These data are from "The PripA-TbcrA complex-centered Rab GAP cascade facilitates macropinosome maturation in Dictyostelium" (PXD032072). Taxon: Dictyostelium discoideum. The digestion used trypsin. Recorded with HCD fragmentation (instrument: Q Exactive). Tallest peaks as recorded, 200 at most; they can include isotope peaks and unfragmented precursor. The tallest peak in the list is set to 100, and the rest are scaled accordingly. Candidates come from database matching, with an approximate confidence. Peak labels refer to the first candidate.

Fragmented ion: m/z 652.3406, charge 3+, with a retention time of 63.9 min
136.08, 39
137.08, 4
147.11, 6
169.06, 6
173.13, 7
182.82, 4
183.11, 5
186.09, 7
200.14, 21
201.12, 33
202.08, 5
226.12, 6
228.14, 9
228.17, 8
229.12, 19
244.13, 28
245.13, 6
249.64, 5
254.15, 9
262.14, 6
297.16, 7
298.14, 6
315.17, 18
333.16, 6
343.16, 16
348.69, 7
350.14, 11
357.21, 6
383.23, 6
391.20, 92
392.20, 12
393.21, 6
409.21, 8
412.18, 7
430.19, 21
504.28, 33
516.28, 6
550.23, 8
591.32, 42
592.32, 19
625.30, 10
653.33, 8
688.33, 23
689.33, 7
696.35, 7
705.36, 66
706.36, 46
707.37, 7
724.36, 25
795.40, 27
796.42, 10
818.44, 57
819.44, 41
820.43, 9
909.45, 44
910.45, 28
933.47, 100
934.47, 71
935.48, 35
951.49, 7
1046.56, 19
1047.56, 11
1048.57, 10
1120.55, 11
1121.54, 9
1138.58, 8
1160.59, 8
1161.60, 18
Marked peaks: nothing assigned
Suggested sequence: no reliable match
Measured neutral mass: 1954.000 Da